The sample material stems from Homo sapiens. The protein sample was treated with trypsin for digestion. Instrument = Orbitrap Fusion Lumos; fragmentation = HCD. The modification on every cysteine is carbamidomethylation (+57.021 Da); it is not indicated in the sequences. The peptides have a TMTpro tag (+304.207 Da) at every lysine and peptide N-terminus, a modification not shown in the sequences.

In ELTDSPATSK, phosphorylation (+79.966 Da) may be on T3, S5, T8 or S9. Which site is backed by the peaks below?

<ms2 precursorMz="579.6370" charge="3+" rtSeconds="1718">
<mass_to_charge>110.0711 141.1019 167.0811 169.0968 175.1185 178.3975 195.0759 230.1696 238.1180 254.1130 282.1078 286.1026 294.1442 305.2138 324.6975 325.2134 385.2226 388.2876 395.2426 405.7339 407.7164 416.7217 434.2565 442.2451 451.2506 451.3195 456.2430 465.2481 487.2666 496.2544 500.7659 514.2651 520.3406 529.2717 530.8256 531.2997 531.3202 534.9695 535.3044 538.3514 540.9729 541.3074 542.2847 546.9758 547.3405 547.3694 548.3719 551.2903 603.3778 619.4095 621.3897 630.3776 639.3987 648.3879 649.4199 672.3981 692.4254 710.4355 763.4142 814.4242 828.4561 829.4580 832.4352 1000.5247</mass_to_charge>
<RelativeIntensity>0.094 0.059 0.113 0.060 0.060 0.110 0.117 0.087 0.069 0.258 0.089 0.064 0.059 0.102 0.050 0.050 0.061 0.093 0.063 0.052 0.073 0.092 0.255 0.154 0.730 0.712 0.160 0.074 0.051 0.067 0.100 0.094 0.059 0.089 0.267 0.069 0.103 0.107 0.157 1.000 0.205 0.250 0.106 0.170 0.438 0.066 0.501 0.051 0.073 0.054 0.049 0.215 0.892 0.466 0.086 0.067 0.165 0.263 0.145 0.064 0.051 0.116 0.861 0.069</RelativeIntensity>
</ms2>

Fits S5, not T3: b3 at 648.3879 and b4 at 763.4142. Judged by y3 at 639.3987 and y4 at 710.4355, the fit is to S5 and not to T8. Evidence: y2 at 538.3514, y3 at 639.3987 and y4 at 710.4355. Fits S5. Does not fit S9. The residue carrying it is S5: ELTDS(ph)PATSK.

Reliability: 99%
What each peak is: y2 (538.3514), y3 (639.3987), b5-98 (832.4352), y1 (451.3195), b3 (648.3879), b2 (547.3405), y4 (710.4355), b1 (434.2565), b3-18 (630.3776), p-98^3 (546.9758), y4-18 (692.4254), b4 (763.4142), cleaved tag (305.2138), b7-98 (1000.5247), y5-18^2 (395.2426), int PA (169.0968), y2-18 (520.3406), int PA-28 (141.1019), y3-18 (621.3897)